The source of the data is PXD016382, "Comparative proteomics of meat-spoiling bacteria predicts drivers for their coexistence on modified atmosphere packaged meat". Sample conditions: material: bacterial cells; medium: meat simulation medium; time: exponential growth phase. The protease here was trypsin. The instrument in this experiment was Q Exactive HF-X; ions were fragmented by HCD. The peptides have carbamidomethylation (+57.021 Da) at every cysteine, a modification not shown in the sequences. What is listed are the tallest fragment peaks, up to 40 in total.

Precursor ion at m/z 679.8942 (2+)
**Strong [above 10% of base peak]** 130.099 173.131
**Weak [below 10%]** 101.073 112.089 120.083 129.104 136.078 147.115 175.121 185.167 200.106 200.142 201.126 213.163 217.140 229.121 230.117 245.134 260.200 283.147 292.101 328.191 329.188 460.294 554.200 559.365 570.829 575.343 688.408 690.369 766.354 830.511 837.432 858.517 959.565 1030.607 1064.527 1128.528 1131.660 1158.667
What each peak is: 175.121 -> y1+; 460.294 -> y4+; 559.365 -> y5+; 688.408 -> y6+; 858.517 -> y8+; 959.565 -> y9+; 1030.607 -> y10+; 1158.667 -> y11+; 201.126 -> b2+; 329.188 -> b3+; 570.829 -> y11-H2O++; 173.131 -> a2+; 230.117 -> int(ATG); 101.073 -> immonium Q; 112.089 -> immonium R-NH3
Best hit: SLQATGLEVTAIR (prob. 99%)
PTMs: none
Calculated mass: 1357.7565 Da
Mass error: +12.7 ppm
Matched intensity: 30%
Bond coverage: 8 of 12
Protein match: Small ribosomal subunit protein uS11 (rpsK, A0AAW9K0P6)
Order not shown by the fragments: S1-L2, G6-L7, T10-I12